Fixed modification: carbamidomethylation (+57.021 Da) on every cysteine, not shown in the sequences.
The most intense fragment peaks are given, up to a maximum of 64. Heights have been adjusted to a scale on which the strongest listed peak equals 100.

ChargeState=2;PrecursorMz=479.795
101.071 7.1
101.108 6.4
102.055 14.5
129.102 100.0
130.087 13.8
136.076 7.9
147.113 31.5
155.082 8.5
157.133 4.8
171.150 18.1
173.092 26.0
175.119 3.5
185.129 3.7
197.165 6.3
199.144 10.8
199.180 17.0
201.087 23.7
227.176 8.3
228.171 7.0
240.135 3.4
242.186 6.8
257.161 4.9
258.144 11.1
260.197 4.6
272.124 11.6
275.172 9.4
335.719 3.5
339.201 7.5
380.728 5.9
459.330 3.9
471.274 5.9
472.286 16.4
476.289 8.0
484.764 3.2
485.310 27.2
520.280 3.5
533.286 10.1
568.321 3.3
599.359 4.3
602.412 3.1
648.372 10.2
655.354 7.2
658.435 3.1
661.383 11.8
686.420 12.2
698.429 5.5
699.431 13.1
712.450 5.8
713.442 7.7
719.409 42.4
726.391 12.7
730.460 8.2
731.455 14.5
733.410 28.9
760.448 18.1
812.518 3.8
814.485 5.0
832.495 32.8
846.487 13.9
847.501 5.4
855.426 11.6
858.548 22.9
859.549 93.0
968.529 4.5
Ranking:
1) VVVKTWAR (strong, 90%)
PTMs: none
Formula: C45H75N13O10
Share of listed intensity explained: 12%
Observed mass: 957.575 Da
Labelled peaks:
ion	m/z
y1	175.119
y4	533.286
y5	661.383
y6	760.448
y6(2+)	380.728
b2	199.144
b6	713.442
y4-18(2+)	258.144
a2	171.150
imm. K	101.108
Looks chimeric with: AEAEALEASGHNLK (3+, m/z 480.57): y1 147.113, b2 201.087, y2 260.197, b3 272.124, y5 568.321, y6 655.354, y7 726.391

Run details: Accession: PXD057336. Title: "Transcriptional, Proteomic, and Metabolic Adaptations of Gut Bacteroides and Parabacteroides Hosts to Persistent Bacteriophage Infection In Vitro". Digestion protease: trypsin. Fragment spectra were generated by HCD and measured on Orbitrap Exploris 480.